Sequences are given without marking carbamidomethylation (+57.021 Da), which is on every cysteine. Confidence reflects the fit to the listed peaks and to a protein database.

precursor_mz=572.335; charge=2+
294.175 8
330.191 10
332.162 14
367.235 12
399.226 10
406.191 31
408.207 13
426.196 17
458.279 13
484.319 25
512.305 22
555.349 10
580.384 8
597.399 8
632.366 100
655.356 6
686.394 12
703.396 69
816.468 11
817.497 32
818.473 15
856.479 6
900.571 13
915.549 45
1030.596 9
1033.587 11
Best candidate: IDVLALIGN[Deamidated]SK
Probability correct: 95%
Other possibilities: none
Modified residues: deamidation on N9
Molecular formula: C51H90N12O17
Theoretical neutral mass: 1142.6547 Da
Matched intensity: 58%
Bonds covered: 6 of 10
Precursor neutral mass: 1142.655 Da
Interpreted peaks:
  406.19 y4
  632.37 y6
  703.40 y7
  816.47 y8
  915.55 y9
  458.28 y9++
  1030.60 y10
  512.31 b5
  399.23 int(DVLA)

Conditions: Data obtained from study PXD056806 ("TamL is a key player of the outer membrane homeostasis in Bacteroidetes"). Origin (species): Flavobacterium johnsoniae. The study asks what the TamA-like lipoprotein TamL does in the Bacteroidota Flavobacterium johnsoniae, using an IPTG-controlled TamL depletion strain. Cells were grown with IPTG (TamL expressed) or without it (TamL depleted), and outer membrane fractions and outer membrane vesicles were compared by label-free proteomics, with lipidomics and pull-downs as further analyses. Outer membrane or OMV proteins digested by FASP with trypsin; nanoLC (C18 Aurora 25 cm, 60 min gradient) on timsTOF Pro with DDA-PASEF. Experimental condition: medium: CYE medium. Digest: trypsin. Instrument: timsTOF Pro.